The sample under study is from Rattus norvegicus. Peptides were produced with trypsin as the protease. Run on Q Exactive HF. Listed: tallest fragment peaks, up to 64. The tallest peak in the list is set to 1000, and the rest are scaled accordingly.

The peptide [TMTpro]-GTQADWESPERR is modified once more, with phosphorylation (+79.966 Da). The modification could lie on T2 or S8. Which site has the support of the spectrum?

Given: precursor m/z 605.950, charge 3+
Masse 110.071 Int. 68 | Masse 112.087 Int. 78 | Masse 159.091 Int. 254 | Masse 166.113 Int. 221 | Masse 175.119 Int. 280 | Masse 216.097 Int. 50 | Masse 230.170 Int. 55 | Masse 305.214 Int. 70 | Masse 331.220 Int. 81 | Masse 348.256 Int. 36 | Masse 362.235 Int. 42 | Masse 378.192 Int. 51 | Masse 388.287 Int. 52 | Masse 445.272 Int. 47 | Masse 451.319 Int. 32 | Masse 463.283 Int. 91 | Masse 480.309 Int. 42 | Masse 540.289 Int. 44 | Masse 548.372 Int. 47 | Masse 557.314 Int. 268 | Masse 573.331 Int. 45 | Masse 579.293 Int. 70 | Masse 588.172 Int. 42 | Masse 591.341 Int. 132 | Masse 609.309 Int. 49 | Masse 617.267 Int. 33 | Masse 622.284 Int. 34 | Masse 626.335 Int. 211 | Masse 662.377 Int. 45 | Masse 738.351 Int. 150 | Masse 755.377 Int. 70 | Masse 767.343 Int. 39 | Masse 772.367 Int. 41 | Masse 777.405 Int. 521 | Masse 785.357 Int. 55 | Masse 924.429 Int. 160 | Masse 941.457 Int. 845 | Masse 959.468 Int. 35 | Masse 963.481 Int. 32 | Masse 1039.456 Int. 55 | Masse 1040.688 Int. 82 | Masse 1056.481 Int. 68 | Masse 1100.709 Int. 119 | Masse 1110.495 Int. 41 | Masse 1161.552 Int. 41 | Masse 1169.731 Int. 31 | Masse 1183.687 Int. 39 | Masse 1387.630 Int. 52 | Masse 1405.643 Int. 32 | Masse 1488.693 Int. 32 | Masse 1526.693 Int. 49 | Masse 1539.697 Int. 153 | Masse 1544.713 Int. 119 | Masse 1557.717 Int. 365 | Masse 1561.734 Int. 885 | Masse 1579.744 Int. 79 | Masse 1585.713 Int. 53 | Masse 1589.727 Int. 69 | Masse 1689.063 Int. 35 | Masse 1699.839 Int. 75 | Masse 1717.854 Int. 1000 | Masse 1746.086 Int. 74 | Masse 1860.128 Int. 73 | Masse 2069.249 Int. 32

b2 at 463.283, b3 at 591.341 and b5 at 777.405 will fit S8 but will not fit T2. The modification is on S8: [TMTpro]-GTQADWES[Phospho]PERR.

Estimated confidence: 99%
Marked peaks: 175.119 [y1]; 331.220 [y2]; 166.113 [y2^2]; 557.314 [y4]; 362.235 [b1]; 463.283 [b2]; 591.341 [b3]; 662.377 [b4]; 777.405 [b5]; 963.481 [b6]; 540.289 [y4-NH3]; 626.335 [y5-H3PO4]; 755.377 [y6-H3PO4]; 378.192 [y6-H3PO4^2]; 941.457 [y7-H3PO4]; 1056.481 [y8-H3PO4]; 445.272 [b2-H2O]; 573.331 [b3-H2O]; 1161.552 [b8-H3PO4]; 1387.630 [b10-H3PO4]; 112.087 [R-NH3 immonium]; 159.091 [W immonium]; 305.214 [cleaved tag]